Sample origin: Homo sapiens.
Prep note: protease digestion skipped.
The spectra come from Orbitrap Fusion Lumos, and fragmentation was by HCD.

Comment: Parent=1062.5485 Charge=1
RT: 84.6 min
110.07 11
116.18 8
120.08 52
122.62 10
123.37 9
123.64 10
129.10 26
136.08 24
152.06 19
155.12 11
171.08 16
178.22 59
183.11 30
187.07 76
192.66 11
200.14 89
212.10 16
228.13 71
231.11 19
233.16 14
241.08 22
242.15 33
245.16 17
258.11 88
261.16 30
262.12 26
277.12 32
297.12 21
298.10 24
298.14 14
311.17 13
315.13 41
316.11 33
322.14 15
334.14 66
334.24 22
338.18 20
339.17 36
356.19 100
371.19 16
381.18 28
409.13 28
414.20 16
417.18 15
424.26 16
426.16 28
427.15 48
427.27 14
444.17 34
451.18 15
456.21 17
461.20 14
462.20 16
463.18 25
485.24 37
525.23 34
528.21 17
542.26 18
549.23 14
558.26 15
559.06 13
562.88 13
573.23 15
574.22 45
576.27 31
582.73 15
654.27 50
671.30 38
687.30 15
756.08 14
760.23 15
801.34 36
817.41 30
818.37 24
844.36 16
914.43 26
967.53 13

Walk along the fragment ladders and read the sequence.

Precursor (1+) at m/z 1062.5485: neutral mass 1061.541 Da.

For the b series, read from the N-terminus and start from a proton (1.007):
b2 228.13: +227.12 = a gap that may be A + R, or L/I + N, or Q + V (this step gives no order)
b3 356.19: +128.06 = Q
b4 485.24: +129.05 = E
b5 542.26: +57.02 = G
b6 671.30: +129.04 = E
b7 818.37: +147.07 = F
How far from the last b ion to MH+ minus water? 226.17 = a mass that would fit L/I + L/I

Result: [gap 227.12]QEGEF[gap 226.17], incomplete where a mass is shown.

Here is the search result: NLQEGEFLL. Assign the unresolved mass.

227.12: NL, 227.127 by calculation
226.17: LL, 226.168 by calculation
Its calculated mass is 1061.539 Da, and the precursor gives 1061.541.

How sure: near certain
Fragment ions: 356.19 b3, 200.14 a2, 228.13 b2, 334.14 int GEF, 120.08 imm(F), 654.27 b6-NH3, 315.13 int QEG, 671.30 b6, 485.24 b4, 801.34 b7-NH3, 525.23 b5-NH3, 444.17 int QEGE, 316.11 int EGE, 817.41 y7-H2O, 914.43 b8-NH3, 463.18 int EGEF, 298.10 int EGE-H2O, 818.37 b7, 297.12 int QEG-H2O, 542.26 b5, 371.19 int LQE